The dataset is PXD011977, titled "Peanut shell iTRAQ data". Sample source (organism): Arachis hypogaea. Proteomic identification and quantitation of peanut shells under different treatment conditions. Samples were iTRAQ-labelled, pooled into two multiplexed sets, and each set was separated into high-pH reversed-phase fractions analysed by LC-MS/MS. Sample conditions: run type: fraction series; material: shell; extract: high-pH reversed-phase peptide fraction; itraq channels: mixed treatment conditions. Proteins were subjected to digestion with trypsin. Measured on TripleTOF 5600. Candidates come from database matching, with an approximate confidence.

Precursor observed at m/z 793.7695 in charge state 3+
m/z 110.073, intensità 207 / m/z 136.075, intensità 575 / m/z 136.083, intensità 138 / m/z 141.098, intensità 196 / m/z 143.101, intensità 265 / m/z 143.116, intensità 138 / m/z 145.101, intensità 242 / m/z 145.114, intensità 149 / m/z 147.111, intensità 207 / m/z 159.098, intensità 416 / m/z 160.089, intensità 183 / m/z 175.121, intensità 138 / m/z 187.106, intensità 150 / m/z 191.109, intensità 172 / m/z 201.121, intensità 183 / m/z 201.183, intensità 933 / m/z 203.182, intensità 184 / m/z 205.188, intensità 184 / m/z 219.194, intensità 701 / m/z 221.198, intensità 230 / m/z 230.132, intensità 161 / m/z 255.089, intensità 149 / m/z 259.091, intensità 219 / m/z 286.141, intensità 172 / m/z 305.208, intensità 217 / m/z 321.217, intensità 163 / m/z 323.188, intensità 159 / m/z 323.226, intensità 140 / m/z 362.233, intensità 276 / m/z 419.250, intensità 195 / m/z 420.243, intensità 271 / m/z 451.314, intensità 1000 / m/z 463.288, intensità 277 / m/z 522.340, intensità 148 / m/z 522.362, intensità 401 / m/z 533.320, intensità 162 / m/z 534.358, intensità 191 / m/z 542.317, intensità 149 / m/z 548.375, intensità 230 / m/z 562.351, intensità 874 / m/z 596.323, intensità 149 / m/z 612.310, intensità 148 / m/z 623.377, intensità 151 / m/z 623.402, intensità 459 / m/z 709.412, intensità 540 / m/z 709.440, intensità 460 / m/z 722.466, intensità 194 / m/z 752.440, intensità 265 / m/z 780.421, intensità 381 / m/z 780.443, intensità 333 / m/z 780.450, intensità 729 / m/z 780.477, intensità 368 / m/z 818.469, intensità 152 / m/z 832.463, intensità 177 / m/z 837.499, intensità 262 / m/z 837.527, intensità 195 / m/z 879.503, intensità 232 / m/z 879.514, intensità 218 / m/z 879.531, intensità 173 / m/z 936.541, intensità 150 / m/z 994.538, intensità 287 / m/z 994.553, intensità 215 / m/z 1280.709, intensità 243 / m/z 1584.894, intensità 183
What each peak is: 451.31 y1 +K[iTRAQ8plex], 522.36 y2 +A, 623.40 y3 +T, 722.47 y4 +V, 837.50 y5 +D, 419.25 y5++, 362.23 b1 +[iTRAQ8plex]-G, 463.29 b2 +T, 562.35 b3 +V, 709.41 b4 +F, 780.45 b5 +A, 879.53 b6 +V, 994.55 b7 +D, 534.36 a3, 286.14 int(AVD), 136.08 imm Y
Peptide call: [iTRAQ8plex]-GTVFAVDASGAYVDVTAK[iTRAQ8plex] 0.99
PTMs: an iTRAQ 8-plex tag on the N-terminus and an iTRAQ 8-plex tag on K18 | Molecular formula: C93[13C]14H171N25[15N]2O33 | Theoretical neutral mass: 2378.2943 Da | Matched intensity: 37% | Precursor neutral mass: 2378.287 Da | Order not shown by the fragments: A8-V13